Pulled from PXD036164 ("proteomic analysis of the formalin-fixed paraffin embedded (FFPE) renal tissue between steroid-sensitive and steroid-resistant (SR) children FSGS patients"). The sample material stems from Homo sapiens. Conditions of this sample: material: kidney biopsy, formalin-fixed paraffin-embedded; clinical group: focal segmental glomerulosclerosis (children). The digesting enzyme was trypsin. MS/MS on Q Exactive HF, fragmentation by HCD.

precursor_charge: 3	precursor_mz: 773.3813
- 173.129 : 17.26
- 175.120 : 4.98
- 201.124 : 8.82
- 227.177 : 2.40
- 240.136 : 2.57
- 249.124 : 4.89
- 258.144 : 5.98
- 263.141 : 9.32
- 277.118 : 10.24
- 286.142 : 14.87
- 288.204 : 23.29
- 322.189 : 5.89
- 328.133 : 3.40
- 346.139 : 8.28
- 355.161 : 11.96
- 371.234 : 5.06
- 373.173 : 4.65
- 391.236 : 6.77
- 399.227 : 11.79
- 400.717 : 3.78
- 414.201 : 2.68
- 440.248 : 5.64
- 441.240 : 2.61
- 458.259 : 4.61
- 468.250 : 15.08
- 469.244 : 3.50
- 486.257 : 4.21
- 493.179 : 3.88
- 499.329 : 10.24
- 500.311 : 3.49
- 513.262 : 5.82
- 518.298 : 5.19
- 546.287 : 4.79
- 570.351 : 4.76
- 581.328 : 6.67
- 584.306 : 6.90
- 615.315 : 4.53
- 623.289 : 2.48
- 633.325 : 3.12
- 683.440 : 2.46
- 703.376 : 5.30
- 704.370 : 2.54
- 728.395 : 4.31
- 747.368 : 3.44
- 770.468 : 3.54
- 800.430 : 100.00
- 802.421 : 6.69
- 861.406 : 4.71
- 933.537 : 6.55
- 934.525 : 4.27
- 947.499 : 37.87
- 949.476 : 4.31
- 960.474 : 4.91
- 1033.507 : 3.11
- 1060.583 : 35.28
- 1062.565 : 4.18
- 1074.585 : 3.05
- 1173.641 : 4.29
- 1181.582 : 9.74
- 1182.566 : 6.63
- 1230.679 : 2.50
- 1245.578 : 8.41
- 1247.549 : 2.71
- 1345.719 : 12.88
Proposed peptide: (cam)-LEGGVAYNVIPATM(ox)SASFDFR (confidence 0.35)
Measured neutral mass: 2317.122 Da
Fragment ions:
175.12  y1
322.19  y2
414.20  b4
513.26  b5
584.31  b6
623.29  y11(2+)
747.37  b7
861.41  b8
960.47  b9
1245.58  y11